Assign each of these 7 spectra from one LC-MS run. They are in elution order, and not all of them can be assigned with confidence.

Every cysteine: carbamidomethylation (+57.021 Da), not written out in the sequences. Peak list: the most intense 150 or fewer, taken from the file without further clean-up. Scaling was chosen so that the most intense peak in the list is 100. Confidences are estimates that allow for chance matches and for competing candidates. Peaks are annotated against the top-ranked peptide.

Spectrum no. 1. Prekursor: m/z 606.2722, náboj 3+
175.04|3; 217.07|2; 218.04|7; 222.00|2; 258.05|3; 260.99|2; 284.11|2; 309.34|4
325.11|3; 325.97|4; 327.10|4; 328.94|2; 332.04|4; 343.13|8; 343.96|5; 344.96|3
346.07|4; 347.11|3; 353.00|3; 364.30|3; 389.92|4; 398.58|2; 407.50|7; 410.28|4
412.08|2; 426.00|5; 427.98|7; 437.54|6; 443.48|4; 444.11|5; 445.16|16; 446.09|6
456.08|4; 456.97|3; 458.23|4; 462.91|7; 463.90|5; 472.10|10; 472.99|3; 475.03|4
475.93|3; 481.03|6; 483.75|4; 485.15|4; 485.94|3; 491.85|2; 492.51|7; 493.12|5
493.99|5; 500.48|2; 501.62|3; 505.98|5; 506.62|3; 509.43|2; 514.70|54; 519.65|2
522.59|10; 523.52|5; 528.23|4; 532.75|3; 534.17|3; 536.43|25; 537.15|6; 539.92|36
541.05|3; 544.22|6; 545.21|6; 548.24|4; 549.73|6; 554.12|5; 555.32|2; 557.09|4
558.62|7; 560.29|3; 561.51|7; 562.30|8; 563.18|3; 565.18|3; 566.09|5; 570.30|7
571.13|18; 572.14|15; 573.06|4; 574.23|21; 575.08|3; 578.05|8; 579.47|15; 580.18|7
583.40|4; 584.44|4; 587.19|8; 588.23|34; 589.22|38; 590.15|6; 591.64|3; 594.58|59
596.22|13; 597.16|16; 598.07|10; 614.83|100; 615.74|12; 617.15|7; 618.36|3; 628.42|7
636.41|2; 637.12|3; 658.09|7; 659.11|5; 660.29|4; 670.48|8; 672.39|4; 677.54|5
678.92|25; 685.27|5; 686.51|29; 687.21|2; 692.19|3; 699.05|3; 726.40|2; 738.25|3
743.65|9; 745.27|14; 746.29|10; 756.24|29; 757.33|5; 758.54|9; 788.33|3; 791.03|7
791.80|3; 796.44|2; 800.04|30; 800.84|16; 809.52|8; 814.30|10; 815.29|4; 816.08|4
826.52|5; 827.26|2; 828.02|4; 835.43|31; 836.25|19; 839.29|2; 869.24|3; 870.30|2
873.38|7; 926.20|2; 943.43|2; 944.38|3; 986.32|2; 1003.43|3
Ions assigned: 472.10 (y8^2), 536.43 (y9^2), 574.23 (b5), 575.08 (b5 13C), 589.22 (y5), 590.15 (y5 13C), 614.83 (b11^2), 678.92 (b12^2)
Possible peptides:
  METDPDGQQPEKAENK - 98%
Modified residues: none
Explained intensity: 18%
Cleavages seen: 5 of 15
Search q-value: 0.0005
Order not shown by the fragments: M1-P5, D6-G7, Q9-E11, A13-K16

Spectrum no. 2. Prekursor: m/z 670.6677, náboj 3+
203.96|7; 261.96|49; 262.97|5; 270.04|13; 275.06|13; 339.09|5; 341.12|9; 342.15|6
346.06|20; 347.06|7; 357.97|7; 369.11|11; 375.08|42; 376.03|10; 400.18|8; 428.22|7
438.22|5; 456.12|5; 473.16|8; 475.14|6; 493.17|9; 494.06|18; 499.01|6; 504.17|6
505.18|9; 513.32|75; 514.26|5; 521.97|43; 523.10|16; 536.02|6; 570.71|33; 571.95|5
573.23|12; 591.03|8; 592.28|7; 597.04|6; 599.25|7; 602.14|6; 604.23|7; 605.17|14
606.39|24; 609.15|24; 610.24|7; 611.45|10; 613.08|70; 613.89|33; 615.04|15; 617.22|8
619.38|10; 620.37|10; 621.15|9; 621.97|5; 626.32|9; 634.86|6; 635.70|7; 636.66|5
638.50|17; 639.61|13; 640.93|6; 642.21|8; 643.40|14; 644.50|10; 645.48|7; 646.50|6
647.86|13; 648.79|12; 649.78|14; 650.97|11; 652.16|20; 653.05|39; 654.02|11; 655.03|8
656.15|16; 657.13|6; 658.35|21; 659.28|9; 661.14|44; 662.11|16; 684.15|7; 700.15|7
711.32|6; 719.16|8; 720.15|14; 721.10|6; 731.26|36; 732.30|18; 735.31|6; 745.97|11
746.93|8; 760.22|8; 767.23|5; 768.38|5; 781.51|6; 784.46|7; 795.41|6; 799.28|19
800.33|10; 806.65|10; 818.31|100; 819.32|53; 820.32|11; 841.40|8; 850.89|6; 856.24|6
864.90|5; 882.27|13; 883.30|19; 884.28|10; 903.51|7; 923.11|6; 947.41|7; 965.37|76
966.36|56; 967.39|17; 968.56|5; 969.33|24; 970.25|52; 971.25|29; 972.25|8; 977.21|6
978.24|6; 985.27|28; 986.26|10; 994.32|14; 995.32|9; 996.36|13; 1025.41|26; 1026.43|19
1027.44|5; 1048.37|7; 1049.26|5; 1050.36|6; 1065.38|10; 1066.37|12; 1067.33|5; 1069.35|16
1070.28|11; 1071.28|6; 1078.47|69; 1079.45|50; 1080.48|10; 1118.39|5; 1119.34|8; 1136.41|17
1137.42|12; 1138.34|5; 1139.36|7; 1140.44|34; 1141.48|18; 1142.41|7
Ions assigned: 606.39 (y13^2 or b13^2), 634.86 (y14^2), 656.15 (b14^2), 720.15 (b15^2), 799.28 (b8 or y8)
Possible peptides:
  RGGEERGGGLGQGVQGDAGPR - 50%
  VSAENAAGVGEPSPATVYYK - 10%
  something else - 40%
The fragments do not clearly separate these candidates.

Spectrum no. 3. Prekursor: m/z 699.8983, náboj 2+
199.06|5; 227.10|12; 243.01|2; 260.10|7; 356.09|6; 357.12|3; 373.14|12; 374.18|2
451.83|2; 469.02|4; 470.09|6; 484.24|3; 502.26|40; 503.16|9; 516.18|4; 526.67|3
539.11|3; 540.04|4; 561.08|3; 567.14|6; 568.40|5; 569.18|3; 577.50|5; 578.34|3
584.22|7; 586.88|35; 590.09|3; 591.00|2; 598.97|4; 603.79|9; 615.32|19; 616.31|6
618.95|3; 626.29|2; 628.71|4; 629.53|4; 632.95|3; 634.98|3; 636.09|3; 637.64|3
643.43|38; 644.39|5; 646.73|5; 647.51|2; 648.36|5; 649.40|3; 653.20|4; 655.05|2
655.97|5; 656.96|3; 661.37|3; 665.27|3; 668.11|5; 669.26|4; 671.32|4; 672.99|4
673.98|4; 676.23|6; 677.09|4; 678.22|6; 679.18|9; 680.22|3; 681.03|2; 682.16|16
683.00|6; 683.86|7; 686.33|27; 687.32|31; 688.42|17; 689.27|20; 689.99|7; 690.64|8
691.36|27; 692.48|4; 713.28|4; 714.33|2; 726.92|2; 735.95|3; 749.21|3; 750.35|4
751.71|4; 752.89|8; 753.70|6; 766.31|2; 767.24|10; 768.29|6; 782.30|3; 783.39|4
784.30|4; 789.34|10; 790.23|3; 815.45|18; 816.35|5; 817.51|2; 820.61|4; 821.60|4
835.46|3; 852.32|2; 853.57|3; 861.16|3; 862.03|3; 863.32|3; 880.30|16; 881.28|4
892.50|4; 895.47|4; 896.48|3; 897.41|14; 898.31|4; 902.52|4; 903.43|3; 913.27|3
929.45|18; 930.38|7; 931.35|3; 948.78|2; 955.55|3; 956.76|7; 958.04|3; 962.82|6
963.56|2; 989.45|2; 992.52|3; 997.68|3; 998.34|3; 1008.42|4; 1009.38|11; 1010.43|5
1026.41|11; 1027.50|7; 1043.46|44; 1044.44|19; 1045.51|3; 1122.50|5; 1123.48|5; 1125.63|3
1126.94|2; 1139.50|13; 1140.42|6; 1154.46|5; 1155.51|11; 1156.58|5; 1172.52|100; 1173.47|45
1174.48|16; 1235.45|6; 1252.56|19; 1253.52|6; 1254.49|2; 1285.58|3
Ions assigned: 227.10 (b2-NH3), 260.10 (y2), 373.14 (y3 or b3), 470.09 (b4), 484.24 (y4-H2O), 502.26 (y4), 503.16 (y4 13C), 567.14 (b5-H2O), 615.32 (y5), 616.31 (y5 13C), 686.33 (y6), 690.64 (precursor-H2O^2), 713.28 (b6), 714.33 (b6 13C), 766.31 (b7-H2O), 767.24 (b7-NH3), 768.29 (b7-NH3 13C), 784.30 (b7), 880.30 (b8-NH3), 881.28 (b8-NH3 13C), 897.41 (b8), 898.31 (b8 13C), 929.45 (y8), 930.38 (y8 13C), 1009.38 (b9-NH3), 1010.43 (b9-NH3 13C), 1026.41 (b9), 1027.50 (b9 13C), 1122.50 (b10-NH3), 1139.50 (b10), 1140.42 (b10 13C), 1155.51 (y10), 1156.58 (y10 13C), 1252.56 (b11)
Possible peptides:
  KDEPDKAIELLK - 95%
Modified residues: none
Explained intensity: 29%
Cleavages seen: 8 of 11
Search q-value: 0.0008
Order not shown by the fragments: K1-D2, E3-P4, D5-K6

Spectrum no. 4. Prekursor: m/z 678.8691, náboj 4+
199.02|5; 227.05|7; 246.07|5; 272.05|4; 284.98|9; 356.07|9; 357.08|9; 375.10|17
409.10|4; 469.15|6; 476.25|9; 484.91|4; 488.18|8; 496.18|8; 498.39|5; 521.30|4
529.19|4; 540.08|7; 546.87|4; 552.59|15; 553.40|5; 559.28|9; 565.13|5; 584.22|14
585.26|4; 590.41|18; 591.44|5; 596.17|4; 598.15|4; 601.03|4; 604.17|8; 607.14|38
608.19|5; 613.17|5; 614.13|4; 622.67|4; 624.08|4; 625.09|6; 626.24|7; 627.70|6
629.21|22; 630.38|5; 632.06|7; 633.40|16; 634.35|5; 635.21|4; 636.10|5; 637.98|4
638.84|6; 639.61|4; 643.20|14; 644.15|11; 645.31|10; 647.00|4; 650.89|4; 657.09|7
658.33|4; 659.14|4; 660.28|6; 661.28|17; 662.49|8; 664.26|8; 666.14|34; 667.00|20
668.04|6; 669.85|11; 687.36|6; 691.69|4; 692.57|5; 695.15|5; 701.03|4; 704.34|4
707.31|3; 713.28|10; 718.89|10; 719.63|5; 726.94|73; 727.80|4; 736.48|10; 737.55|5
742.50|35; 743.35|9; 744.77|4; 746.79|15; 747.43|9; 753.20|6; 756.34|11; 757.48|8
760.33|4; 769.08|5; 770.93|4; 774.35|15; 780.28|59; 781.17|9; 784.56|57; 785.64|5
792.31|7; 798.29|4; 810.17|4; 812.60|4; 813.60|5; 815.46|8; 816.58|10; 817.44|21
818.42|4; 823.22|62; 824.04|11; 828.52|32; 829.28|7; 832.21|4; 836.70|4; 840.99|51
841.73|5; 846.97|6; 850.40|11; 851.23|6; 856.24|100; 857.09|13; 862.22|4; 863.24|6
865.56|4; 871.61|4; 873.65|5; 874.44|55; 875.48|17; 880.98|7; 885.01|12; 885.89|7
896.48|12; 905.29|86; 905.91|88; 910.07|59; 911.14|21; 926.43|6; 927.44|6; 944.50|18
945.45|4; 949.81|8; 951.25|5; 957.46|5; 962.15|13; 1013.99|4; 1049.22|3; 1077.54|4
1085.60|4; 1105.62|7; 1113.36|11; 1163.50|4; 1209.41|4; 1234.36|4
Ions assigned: 375.10 (y3), 488.18 (y4), 559.28 (y5), 687.36 (y6), 718.89 (b19^3), 742.50 (b20^3), 746.79 (b14^2), 780.28 (b21^3), 815.46 (y7), 823.22 (b22^3 or y14^2), 828.52 (b15^2), 856.24 (b23^3), 885.01 (b16^2), 944.50 (y8), 945.45 (y8 13C), 1113.36 (b20^2)
Possible peptides:
  KSPTGPLDRDALLQYLEQQALEVK - 99%
Modified residues: none
Explained intensity: 22%
Cleavages seen: 9 of 23
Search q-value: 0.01
Order not shown by the fragments: K1-Q14, E22-V23

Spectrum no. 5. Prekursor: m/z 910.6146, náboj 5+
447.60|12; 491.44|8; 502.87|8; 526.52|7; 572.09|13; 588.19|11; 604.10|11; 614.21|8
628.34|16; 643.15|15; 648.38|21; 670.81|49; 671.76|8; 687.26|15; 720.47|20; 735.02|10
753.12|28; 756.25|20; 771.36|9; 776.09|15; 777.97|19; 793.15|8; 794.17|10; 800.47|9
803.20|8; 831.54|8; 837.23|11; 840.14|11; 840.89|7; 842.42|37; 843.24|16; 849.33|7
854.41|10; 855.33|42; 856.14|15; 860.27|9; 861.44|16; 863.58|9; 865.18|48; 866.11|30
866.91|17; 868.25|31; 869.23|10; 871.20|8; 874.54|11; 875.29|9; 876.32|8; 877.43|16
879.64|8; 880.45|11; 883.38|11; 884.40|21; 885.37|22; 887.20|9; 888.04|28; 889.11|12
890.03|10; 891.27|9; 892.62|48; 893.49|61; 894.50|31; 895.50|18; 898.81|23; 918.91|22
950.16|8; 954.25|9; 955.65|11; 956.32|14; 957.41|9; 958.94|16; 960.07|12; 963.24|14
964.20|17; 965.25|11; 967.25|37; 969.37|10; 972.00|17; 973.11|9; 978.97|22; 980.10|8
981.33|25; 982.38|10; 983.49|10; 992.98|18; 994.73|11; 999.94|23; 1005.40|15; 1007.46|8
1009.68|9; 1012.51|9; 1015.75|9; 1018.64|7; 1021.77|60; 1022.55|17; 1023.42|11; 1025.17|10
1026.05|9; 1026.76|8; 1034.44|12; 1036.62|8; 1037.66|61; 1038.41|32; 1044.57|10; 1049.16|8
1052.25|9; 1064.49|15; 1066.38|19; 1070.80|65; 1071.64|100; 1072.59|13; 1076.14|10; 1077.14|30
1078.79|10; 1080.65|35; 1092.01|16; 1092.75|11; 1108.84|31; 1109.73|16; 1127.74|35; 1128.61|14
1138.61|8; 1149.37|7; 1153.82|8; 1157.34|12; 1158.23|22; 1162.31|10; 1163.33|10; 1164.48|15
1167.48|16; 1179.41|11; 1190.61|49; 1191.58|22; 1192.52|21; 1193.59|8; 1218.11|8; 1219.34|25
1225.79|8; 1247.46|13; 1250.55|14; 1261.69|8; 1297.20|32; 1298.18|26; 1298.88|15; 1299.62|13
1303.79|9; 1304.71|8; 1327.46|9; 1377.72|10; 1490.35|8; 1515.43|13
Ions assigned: 491.44 (b9^2), 670.81 (b12^2), 842.42 (b15^2), 865.18 (y22^3), 893.49 (y15^2), 981.33 (b9), 982.38 (b9 13C), 1037.66 (y26^3), 1070.80 (y27^3), 1108.84 (y28^3), 1127.74 (b20^2), 1190.61 (y30^3), 1225.79 (b11), 1297.20 (y22^2)
Possible peptides:
  DEGGRHEISPFDVDEICPISLHEMQAHIFHMENLSMDGR - 99%
Modified residues: only the fixed ones
Explained intensity: 20%
Cleavages seen: 8 of 38
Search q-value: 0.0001
Order not shown by the fragments: D1-S9, P10-F11, D14-E15, I16-C17, P18-S20, L21-M24, Q25-R39

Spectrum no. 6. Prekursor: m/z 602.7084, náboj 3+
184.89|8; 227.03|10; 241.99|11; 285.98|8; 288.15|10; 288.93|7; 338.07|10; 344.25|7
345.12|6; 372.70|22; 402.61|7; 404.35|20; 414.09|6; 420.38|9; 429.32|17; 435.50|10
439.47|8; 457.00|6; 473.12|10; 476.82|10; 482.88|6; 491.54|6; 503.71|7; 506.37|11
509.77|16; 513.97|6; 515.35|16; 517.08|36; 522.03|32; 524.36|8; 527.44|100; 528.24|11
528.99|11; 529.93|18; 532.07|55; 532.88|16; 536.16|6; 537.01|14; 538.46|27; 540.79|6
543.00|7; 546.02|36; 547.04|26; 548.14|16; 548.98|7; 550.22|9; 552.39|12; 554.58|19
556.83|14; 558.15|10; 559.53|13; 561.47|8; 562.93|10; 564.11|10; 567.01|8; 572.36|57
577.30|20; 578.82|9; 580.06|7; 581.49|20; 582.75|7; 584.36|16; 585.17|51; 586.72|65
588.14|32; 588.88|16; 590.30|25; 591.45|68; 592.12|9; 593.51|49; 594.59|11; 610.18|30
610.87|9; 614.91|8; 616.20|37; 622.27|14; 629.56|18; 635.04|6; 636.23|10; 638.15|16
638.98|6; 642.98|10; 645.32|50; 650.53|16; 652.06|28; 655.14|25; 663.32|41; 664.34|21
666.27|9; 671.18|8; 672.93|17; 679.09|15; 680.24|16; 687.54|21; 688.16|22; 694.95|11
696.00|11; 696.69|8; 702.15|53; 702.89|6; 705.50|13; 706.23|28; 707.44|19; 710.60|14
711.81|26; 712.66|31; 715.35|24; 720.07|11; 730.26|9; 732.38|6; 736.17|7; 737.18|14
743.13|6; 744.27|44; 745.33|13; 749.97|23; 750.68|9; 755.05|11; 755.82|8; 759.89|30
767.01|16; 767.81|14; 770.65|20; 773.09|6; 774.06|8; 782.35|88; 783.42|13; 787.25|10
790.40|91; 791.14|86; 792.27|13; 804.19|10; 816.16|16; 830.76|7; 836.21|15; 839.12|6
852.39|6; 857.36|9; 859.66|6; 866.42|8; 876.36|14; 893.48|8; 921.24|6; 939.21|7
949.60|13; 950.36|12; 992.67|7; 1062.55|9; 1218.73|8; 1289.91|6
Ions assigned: 227.03 (b2), 344.25 (y6^2), 429.32 (y8^2), 517.08 (y4), 528.99 (y10^2), 532.07 (b10^2), 550.22 (b5), 572.36 (y11^2), 588.14 (y5), 610.18 (b12^2), 645.32 (b13^2), 663.32 (b6), 664.34 (b6 13C), 702.15 (b14^2), 732.38 (b7-H2O), 744.27 (y7), 745.33 (y7 13C), 790.40 (y15^2), 857.36 (y8), 949.60 (b9), 1062.55 (b10), 1218.73 (b12)
Possible peptides:
  LLPLLISQALGVALEQK - 99%
Modified residues: none
Explained intensity: 23%
Cleavages seen: 10 of 16
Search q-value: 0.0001
Order not shown by the fragments: P3-L5, Q8-A9, E15-K17

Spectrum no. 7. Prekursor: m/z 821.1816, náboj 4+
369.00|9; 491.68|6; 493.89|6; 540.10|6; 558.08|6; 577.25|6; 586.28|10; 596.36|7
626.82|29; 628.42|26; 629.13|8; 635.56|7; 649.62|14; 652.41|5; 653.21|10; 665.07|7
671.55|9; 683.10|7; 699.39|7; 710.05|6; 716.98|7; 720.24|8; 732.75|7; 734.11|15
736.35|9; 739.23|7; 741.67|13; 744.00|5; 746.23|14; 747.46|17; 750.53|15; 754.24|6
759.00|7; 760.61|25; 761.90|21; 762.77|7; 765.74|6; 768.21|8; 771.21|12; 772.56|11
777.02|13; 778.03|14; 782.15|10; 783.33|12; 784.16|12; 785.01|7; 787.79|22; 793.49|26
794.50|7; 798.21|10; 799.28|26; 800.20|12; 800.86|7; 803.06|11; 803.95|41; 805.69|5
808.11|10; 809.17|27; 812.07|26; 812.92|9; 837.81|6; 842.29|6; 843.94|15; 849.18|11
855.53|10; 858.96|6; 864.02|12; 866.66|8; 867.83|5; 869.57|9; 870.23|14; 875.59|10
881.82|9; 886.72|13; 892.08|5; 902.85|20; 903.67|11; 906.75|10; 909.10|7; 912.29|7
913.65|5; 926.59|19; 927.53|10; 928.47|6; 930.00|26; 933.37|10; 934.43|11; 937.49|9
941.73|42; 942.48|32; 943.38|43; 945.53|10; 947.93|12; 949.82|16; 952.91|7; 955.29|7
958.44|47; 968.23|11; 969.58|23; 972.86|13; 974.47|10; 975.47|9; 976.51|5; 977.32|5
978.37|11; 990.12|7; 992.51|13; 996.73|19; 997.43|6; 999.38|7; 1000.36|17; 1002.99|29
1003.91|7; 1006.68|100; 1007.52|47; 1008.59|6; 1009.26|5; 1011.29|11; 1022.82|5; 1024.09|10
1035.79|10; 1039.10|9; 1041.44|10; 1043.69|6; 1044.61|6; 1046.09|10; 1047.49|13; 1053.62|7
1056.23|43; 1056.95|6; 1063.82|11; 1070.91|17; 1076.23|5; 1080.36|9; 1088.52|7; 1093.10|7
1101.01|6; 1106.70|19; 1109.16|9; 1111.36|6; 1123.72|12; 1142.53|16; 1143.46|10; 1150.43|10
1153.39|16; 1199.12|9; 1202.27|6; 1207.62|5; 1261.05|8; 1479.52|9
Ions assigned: 747.46 (y7), 843.94 (y16^2), 941.73 (y18^2), 974.47 (y9), 999.38 (b11), 1006.68 (y19^2), 1053.62 (b12-NH3), 1056.23 (y20^2), 1106.70 (y21^2)
Possible peptides:
  SAVTQAADAALATVEPVAQAAEELRAETAALSR - 90%
Modified residues: none
Explained intensity: 14%
Cleavages seen: 8 of 32
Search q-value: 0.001
Order not shown by the fragments: S1-L11, P16-V17, A18-L24, R25-A26, E27-R33

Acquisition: Proteins were proteolysed with trypsin. Precursors were fragmented using CID. Low-resolution MS/MS; allow 0.5 m/z on fragment masses.